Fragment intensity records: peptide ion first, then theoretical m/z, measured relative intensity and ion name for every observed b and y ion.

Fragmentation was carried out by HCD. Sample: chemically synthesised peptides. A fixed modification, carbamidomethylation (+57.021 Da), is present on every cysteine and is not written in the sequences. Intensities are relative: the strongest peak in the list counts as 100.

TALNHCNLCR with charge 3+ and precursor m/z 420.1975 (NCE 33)
1) 173.092/28 <b2>
2) 175.119/54 <y1>
3) 335.150/23 <y2>
4) 430.187/60 <y6²⁺>
5) 448.234/14 <y3>
6) 487.208/21 <y7²⁺>
7) 543.750/10 <y8²⁺>
8) 562.277/39 <y4>
9) 579.269/11 <y9²⁺>
10) 722.307/100 <y5>
11) 859.366/37 <y6>
12) 973.409/17 <y7>

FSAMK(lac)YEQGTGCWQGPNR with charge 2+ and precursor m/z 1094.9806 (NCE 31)
1) 175.119/19 <y1>
2) 235.108/8 <b2>
3) 306.145/49 <b3>
4) 386.215/39 <y3>
5) 437.185/14 <b4>
6) 443.236/100 <y4>
7) 571.295/39 <y5>
8) 637.301/47 <b5>
9) 757.374/42 <y6>
10) 776.833/2 <y13²⁺>
11) 800.365/15 <b6>
12) 809.837/2 <b13²⁺>
13) 929.407/8 <b7>
14) 974.426/12 <y8>
15) 977.930/1 <y16²⁺>
16) 1057.466/3 <b8>
17) 1075.474/2 <y9>
18) 1114.487/8 <b9>
19) 1132.495/39 <y10>
20) 1215.535/3 <b10>
21) 1272.557/1 <b11>
22) 1803.746/2 <b15>

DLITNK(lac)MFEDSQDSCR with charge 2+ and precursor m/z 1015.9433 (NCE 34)
1) 175.119/43 <y1>
2) 229.118/100 <b2>
3) 342.202/26 <b3>
4) 443.250/15 <b4>
5) 557.293/10 <b5>
6) 757.409/28 <b6>

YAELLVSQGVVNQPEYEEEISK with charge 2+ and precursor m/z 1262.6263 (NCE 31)
1) 147.113/8 <y1>
2) 234.145/29 <y2>
3) 235.108/35 <b2>
4) 347.229/13 <y3>
5) 364.150/70 <b3>
6) 476.271/18 <y4>
7) 477.234/100 <b4>
8) 590.318/93 <b5>
9) 605.314/21 <y5>
10) 689.387/13 <b6>
11) 734.357/43 <y6>
12) 776.419/15 <b7>
13) 782.380/3 <y13²⁺>
14) 897.420/20 <y7>
15) 1024.513/6 <y18²⁺>
16) 1026.463/8 <y8>
17) 1060.567/4 <b10>
18) 1123.515/100 <y9>
19) 1159.636/5 <b11>
20) 1251.574/14 <y10>
21) 1365.617/53 <y11>
22) 1401.737/9 <b13>
23) 1464.685/45 <y12>
24) 1498.790/1 <b14>
25) 1563.754/11 <y13>
26) 1620.775/31 <y14>
27) 1627.833/2 <b15>
28) 1835.866/35 <y16>
29) 1934.934/23 <y17>

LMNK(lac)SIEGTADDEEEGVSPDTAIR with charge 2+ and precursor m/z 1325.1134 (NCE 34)
1) 175.119/37 <y1>
2) 245.132/17 <b2>
3) 359.175/9 <b3>
4) 359.240/10 <y3>
5) 460.288/65 <y4>
6) 559.291/28 <b4>
7) 575.315/7 <y5>
8) 646.323/10 <b5>
9) 672.367/75 <y6>
10) 759.400/100 <y7>
11) 759.407/100 <b6>
12) 858.468/10 <y8>
13) 915.489/45 <y9>
14) 1044.532/28 <y10>
15) 1173.575/21 <y11>
16) 1302.617/31 <y12>
17) 1417.644/31 <y13>
18) 1532.671/25 <y14>
19) 1603.708/33 <y15>
20) 1704.756/15 <y16>
21) 1761.777/46 <y17>
22) 1890.820/37 <y18>
23) 1890.827/37 <b17>

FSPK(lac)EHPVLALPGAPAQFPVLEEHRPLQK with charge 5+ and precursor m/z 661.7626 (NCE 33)
1) 147.113/33 <y1>
2) 235.108/17 <b2>
3) 331.163/8 <b5²⁺>
4) 389.738/9 <y6²⁺>
5) 454.259/10 <y7²⁺>
6) 485.308/17 <y4>
7) 575.322/23 <y9²⁺>
8) 589.814/17 <b10²⁺>
9) 596.997/36 <y15³⁺>
10) 624.857/13 <y10²⁺>
11) 673.383/100 <y11²⁺>
12) 719.389/11 <b20³⁺>
13) 723.393/9 <b13²⁺>
14) 746.917/54 <y12²⁺>
15) 778.468/43 <y6>
16) 798.378/10 <b6>
17) 810.946/29 <y13²⁺>
18) 846.465/45 <y14²⁺>
19) 894.991/44 <y15²⁺>
20) 907.511/10 <y7>
21) 1036.553/19 <y8>
22) 1149.637/19 <y9>
23) 1178.620/33 <b10>
24) 1291.704/42 <b11>
25) 1345.759/31 <y11>

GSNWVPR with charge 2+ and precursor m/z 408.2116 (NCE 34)
1) 145.061/13 <b2>
2) 175.119/56 <y1>
3) 259.104/4 <b3>
4) 272.172/100 <y2>
5) 279.163/1 <y4²⁺>
6) 371.240/51 <y3>
7) 445.183/1 <b4>
8) 557.319/49 <y4>
9) 671.362/23 <y5>

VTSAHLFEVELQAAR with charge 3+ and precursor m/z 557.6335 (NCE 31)
1) 175.119/75 <y1>
2) 201.123/75 <b2>
3) 223.130/3 <y4²⁺>
4) 246.156/26 <y2>
5) 279.672/9 <y5²⁺>
6) 305.171/4 <b6²⁺>
7) 317.193/62 <y3>
8) 443.227/20 <b8²⁺>
9) 445.252/100 <y4>
10) 458.248/3 <y8²⁺>
11) 496.251/18 <b5>
12) 531.783/3 <y9²⁺>
13) 609.336/37 <b6>
14) 656.854/11 <y11²⁺>
15) 687.378/65 <y6>
16) 692.373/2 <y12²⁺>
17) 713.372/3 <b13²⁺>
18) 735.889/10 <y13²⁺>
19) 756.404/16 <b7>
20) 786.447/51 <y7>
21) 885.446/80 <b8>
22) 915.489/35 <y8>
23) 984.515/30 <b9>
24) 1062.558/25 <y9>
25) 1113.557/20 <b10>
26) 1175.642/22 <y10>
27) 1226.642/7 <b11>

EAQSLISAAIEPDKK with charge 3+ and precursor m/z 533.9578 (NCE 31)
1) 147.113/18 <y1>
2) 201.087/25 <b2>
3) 275.208/52 <y2>
4) 365.211/25 <y6²⁺>
5) 390.235/6 <y3>
6) 400.729/2 <y7²⁺>
7) 436.248/21 <y8²⁺>
8) 479.764/13 <y9²⁺>
9) 487.287/93 <y4>
10) 529.262/3 <b5>
11) 536.306/52 <y10²⁺>
12) 592.848/17 <y11²⁺>
13) 616.330/41 <y5>
14) 636.364/27 <y12²⁺>
15) 642.346/47 <b6>
16) 729.414/61 <y6>
17) 800.451/63 <y7>
18) 871.488/63 <y8>
19) 958.520/100 <y9>
20) 984.536/7 <b10>
21) 1071.604/38 <y10>
22) 1271.721/2 <y12>

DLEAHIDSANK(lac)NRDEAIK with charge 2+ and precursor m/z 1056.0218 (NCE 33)
1) 147.113/10 <y1>
2) 229.118/28 <b2>
3) 358.161/26 <b3>
4) 460.277/21 <y4>
5) 566.257/70 <b5>
6) 679.341/21 <b6>
7) 794.368/23 <b7>
8) 841.926/35 <y14²⁺>
9) 877.445/54 <y15²⁺>
10) 881.400/13 <b8>
11) 890.908/35 <b15²⁺>
12) 926.427/68 <b16²⁺>
13) 982.969/26 <b17²⁺>
14) 998.508/26 <y17²⁺>
15) 1159.607/15 <y9>
16) 1317.676/84 <y11>
17) 1432.703/100 <y12>
18) 1545.787/54 <y13>
19) 1682.846/23 <y14>

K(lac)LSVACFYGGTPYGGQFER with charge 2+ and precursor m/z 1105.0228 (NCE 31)
1) 175.119/15 <y1>
2) 304.162/7 <y2>
3) 314.207/55 <b2>
4) 401.239/48 <b3>
5) 451.230/9 <y3>
6) 500.308/8 <b4>
7) 571.345/10 <b5>
8) 579.289/7 <y4>
9) 628.803/2 <b11²⁺>
10) 636.310/9 <y5>
11) 666.304/1 <y12²⁺>
12) 693.331/25 <y6>
13) 731.376/1 <b6>
14) 739.839/1 <y13²⁺>
15) 855.372/1 <y15²⁺>
16) 856.395/4 <y7>
17) 953.448/100 <y8>
18) 1017.967/1 <b18²⁺>
19) 1041.507/1 <b8>
20) 1054.495/10 <y9>
21) 1098.529/5 <b9>
22) 1111.517/20 <y10>
23) 1155.550/2 <b10>
24) 1168.538/68 <y11>
25) 1331.601/38 <y12>
26) 1478.670/25 <y13>
27) 1573.736/1 <b14>